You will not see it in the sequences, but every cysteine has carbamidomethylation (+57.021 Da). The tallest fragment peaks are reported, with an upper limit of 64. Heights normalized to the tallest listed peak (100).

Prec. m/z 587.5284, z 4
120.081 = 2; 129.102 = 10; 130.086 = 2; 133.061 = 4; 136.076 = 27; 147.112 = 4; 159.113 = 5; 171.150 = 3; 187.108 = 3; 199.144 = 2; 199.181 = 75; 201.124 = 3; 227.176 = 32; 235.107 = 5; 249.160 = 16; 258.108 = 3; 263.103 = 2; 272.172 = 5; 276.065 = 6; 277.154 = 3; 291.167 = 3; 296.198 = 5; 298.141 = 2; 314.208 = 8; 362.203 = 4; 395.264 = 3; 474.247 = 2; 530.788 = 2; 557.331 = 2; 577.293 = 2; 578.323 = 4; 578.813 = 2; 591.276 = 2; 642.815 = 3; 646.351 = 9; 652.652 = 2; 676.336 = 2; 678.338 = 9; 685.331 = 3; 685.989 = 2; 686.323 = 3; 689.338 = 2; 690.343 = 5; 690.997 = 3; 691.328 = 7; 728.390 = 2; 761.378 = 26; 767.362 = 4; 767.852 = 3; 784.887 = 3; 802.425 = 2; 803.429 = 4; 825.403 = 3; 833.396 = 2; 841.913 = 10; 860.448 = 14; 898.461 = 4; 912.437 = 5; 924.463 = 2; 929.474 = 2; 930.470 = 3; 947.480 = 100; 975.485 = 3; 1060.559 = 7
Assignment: YLDCINNVAHVGHCHPDVVK
Confidence: highly likely, 90%
Formula: C101H155N31O30S2 | Precursor neutral mass: 2346.084 Da | Stretches of unproven order: Y1-L2, N7-V8, H10-H15, P16-V19
Annotated peaks: 136.076 Imm-Y, 249.160 a2, 129.102 y1-H2O, 841.913 y15++, 678.338 y12++, 691.328 y18+++ iso1, 898.461 y16++, 147.112 y1, 277.154 b2, 690.997 y18+++, 784.887 y14++, 642.815 y11++, 557.331 y5, 652.652 y17+++, 833.396 y15-NH3++, 130.086 y1-NH3
Apparently also in the isolation window: IISVDGNLASGK, charge 2, m/z 587.33; its peaks: 227.176 b2, 291.167 y3, 314.208 b3, 362.203 y4, 646.351 y7, 761.378 y8, 860.448 y9, 947.480 y10, 1060.559 y11

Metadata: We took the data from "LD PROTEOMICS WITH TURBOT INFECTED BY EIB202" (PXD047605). Sample species: Scophthalmus maximus. Experimental condition: material: liver lipid droplets; time: 48 hours post-injection; treatment: PBS injection (control). Digestion: trypsin. The measurements used Q Exactive HF as the mass spectrometer and HCD for fragmentation.